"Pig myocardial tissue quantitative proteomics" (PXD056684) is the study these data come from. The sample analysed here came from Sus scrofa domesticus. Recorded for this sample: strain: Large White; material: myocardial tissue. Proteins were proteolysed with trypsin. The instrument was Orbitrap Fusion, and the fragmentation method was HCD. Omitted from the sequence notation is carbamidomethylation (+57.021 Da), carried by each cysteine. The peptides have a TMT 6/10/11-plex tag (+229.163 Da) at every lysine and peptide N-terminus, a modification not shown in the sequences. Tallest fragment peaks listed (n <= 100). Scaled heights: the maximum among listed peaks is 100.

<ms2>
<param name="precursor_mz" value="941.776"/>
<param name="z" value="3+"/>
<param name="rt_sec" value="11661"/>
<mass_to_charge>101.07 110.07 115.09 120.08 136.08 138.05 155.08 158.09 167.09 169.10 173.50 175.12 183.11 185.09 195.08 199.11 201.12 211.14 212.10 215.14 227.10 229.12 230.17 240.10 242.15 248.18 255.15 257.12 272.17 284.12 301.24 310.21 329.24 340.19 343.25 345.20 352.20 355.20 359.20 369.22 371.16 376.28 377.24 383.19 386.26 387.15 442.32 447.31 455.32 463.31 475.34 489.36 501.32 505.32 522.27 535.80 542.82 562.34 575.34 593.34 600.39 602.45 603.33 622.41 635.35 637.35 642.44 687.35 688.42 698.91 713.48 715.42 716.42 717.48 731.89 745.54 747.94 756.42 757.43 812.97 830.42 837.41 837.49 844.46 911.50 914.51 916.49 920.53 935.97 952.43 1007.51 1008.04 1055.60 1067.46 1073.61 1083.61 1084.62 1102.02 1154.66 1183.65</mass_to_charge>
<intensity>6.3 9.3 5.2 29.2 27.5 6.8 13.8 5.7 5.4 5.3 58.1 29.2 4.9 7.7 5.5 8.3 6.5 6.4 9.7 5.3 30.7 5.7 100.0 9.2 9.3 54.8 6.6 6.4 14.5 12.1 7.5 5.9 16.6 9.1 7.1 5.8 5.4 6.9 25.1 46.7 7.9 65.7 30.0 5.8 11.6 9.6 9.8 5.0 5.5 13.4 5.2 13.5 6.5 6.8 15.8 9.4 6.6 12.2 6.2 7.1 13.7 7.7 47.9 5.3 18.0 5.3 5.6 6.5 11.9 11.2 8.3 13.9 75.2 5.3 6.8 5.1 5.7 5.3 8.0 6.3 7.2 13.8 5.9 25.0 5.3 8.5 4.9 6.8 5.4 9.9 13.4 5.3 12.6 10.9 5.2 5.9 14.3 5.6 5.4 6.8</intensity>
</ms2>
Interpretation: FPELPEIQQNSEDDDSDLYSPR (confidence 99%)
PTMs: only the fixed ones | Calculated mass: 2822.3086 Da | Intensity explained: 38% | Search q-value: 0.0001 | Order not shown by the fragments: P2-E3, P5-I7, Q9-D13, S16-D17
Assignments:
175.12,y1+
272.17,y2+
359.20,y3+
522.27,y4+
635.35,y5+
837.41,y7+
952.43,y8+
1067.46,y9+
377.24,b1+
603.33,b3+
716.42,b4+
1055.60,b7+
1183.65,b8+
158.09,y1-NH3+
255.15,y2-NH3+
575.34,a3+
688.42,a4+
340.19,internal PEL
101.07,imm. Q
120.08,imm. F
136.08,imm. Y
230.17,tag ion